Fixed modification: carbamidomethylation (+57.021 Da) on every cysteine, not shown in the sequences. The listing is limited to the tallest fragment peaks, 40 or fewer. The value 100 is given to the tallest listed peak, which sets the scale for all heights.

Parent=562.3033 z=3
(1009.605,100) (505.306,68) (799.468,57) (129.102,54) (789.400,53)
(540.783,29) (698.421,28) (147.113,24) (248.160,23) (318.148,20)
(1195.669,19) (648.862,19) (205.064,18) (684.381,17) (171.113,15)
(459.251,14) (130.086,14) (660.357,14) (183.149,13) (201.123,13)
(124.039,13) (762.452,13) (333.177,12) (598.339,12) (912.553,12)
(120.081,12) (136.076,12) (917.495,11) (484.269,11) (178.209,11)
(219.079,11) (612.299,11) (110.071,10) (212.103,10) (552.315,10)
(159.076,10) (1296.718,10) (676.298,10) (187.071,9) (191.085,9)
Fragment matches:
147.113,y1 +K
248.160,y2 +T
698.421,y6
799.468,y7 +T
912.553,y8 +I
1009.605,y9 +P
505.306,y9^2
1195.669,y11 +GE
598.339,y11^2
1296.718,y12 +T
648.862,y12^2
684.381,y13^2 +A
171.113,b2 +LG
318.148,b3 +M[Oxidation]
676.298,b7
129.102,y1-H2O
130.086,y1-NH3
612.299,b7-CH4SO
159.076,int TG
187.071,int GE
191.085,int M[Oxidation]A-CO
201.123,int SL
205.064,int GM[Oxidation]
219.079,int M[Oxidation]A
110.071,immonium H
Putative peptide: LGM[Oxidation]ATGEPITHSLLTK, probability 0.99
Precursor error: +0.9 ppm
Intensity explained: 71%
Cleavages seen: 10 of 15
Measured neutral mass: 1683.888 Da
Order not fixed by the main ion series: L1-G2, G6-E7, H11-L14

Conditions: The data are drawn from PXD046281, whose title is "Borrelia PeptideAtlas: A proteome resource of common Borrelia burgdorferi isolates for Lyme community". Source species: Borreliella burgdorferi. Sample conditions: run type: fraction series; strain: B31-5A4; extract: total proteome, high pH reversed-phase fractionation; fraction: fraction 6.